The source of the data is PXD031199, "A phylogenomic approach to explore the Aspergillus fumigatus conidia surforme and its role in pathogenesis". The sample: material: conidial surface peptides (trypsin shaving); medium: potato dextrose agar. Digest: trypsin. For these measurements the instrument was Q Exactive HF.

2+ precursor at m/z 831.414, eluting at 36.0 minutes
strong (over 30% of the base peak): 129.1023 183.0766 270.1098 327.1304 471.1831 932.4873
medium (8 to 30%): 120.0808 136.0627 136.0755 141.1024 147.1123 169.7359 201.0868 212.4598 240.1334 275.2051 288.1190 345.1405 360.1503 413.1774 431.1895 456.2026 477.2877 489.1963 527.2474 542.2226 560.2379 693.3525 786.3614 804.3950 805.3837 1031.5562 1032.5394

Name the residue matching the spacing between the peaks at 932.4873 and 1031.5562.
Gap: 99.0689 | Match: valine (V) | Residue mass: 99.0684

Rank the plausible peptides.
(+42.01)-SASGSGAAVPAATDAMKK, confident, 99%

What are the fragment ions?
- y1, 147.1123
- y2, 275.2051
- y4, 477.2877
- y6, 693.3525
- y9, 932.4873
- y10, 1031.5562
- b2, 201.0868
- b3, 288.1190
- b4, 345.1405
- b6, 489.1963
- b7, 560.2379
- y1-H2O, 129.1023
- b2-H2O, 183.0766
- b3-H2O, 270.1098
- b4-H2O, 327.1304
- b6-H2O, 471.1831
- b7-H2O, 542.2226
- int(PAA), 240.1334
- int(PAATDA), 527.2474

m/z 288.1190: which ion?
m/z 288.1190, ion b3, the first 3 residues (SAS), charge 1+.